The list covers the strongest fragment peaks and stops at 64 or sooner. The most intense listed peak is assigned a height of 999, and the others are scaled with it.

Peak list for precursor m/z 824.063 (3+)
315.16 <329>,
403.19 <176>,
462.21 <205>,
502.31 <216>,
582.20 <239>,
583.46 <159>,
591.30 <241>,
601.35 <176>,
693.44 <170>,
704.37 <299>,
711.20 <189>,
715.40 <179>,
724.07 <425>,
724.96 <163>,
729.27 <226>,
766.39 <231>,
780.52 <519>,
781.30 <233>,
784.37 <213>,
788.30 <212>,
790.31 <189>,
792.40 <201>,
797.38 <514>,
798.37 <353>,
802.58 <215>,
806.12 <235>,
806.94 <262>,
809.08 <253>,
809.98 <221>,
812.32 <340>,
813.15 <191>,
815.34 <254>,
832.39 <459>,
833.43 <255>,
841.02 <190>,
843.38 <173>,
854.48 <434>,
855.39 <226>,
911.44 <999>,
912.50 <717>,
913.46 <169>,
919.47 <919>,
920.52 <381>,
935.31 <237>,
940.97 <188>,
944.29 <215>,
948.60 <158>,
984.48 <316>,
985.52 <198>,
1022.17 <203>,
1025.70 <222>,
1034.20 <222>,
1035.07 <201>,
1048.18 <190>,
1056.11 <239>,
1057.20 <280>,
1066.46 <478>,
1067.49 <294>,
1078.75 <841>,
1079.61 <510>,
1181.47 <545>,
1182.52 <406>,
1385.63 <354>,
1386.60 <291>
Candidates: {"C[Carbamidomethyl]SATGN[Deamidated]PTPMLEWIGGPSGQLPAK": "65%"}
Precursor neutral mass: 2469.167 Da
Identified fragments:
315.16 <329> "y3",
403.19 <176> "n/a",
462.21 <205> "n/a",
502.31 <216> "n/a",
582.20 <239> "n/a",
583.46 <159> "n/a",
591.30 <241> "n/a",
601.35 <176> "n/a",
693.44 <170> "n/a",
704.37 <299> "n/a",
711.20 <189> "n/a",
715.40 <179> "n/a",
724.07 <425> "b13++",
724.96 <163> "n/a",
729.27 <226> "n/a",
766.39 <231> "n/a",
780.52 <519> "b14++",
781.30 <233> "n/a",
784.37 <213> "n/a",
788.30 <212> "n/a",
790.31 <189> "b8",
792.40 <201> "y15++",
797.38 <514> "y8",
798.37 <353> "n/a",
802.58 <215> "n/a",
806.12 <235> "n/a",
806.94 <262> "n/a",
809.08 <253> "b15++",
809.98 <221> "n/a",
812.32 <340> "n/a",
813.15 <191> "n/a",
815.34 <254> "n/a",
832.39 <459> "n/a",
833.43 <255> "n/a",
841.02 <190> "y16++",
843.38 <173> "n/a",
854.48 <434> "y9",
855.39 <226> "y9 iso1",
911.44 <999> "y10",
912.50 <717> "y10 iso1",
913.46 <169> "n/a",
919.47 <919> "n/a",
920.52 <381> "n/a",
935.31 <237> "n/a",
940.97 <188> "n/a",
944.29 <215> "n/a",
948.60 <158> "n/a",
984.48 <316> "n/a",
985.52 <198> "n/a",
1022.17 <203> "b20++",
1025.70 <222> "n/a",
1034.20 <222> "n/a",
1035.07 <201> "n/a",
1048.18 <190> "n/a",
1056.11 <239> "n/a",
1057.20 <280> "n/a",
1066.46 <478> "n/a",
1067.49 <294> "n/a",
1078.75 <841> "b21++",
1079.61 <510> "n/a",
1181.47 <545> "n/a",
1182.52 <406> "n/a",
1385.63 <354> "n/a",
1386.60 <291> "n/a"

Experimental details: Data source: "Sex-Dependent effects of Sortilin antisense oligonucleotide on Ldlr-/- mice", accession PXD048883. Sampled organism(s): Mus musculus. Sample details: material: aortic arch; genotype: Ldlr knockout; medium: high-fat diet; time: 15 weeks of treatment; treatment: control antisense oligonucleotide (ASO-CT). The protein sample was treated with trypsin for digestion. Spectra were recorded on Orbitrap Fusion Lumos using CID fragmentation. Fragments were measured at unit resolution, so match them within 0.5 m/z.